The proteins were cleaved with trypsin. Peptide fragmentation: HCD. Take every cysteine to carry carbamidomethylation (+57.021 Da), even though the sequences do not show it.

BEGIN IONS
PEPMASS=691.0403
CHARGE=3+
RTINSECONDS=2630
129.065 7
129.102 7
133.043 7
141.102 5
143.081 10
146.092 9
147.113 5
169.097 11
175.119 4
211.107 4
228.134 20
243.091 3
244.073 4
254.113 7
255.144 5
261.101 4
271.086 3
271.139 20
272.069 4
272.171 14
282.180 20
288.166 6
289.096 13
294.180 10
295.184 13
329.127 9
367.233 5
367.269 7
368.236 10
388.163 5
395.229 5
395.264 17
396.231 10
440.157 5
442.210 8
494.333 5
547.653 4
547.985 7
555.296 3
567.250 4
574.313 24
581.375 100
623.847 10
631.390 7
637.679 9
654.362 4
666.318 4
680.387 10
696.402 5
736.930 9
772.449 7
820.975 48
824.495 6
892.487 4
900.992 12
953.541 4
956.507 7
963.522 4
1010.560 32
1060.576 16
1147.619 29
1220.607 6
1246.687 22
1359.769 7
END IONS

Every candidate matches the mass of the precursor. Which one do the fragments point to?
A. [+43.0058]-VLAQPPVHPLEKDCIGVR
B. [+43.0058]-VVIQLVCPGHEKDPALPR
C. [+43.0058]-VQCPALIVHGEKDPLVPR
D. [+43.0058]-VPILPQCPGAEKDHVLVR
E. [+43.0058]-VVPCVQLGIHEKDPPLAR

C, namely [+43.0058]-VQCPALIVHGEKDPLVPR.

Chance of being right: 99%
Ions assigned:
- 133.043: C(cam) immonium
- 141.102: internal PA-28
- 143.081: b_1
- 169.097: internal PA
- 175.119: y_1
- 254.113: b_2-17
- 255.144: y_2-17
- 261.101: internal QC-28
- 271.139: b_2
- 272.171: y_2
- 282.180: internal PAL
- 289.096: internal QC
- 329.127: internal CPA
- 395.264: internal PALI
- 442.210: internal CPAL
- 494.333: internal PALIV
- 547.653: y_15(3+)
- 547.985: y_15(3+) M+1
- 574.313: y_10(2+)
- 581.375: y_5
- 623.847: y_11(2+)
- 631.390: internal PALIVH
- 680.387: y_12(2+)
- 696.402: y_6
- 736.930: y_13(2+)
- 772.449: y_14(2+)
- 820.975: y_15(2+)
- 824.495: y_7
- 900.992: y_16(2+)
- 953.541: y_8
- 956.507: y_17-17(2+)
- 1010.560: y_9
- 1147.619: y_10
- 1246.687: y_11
- 1359.769: y_12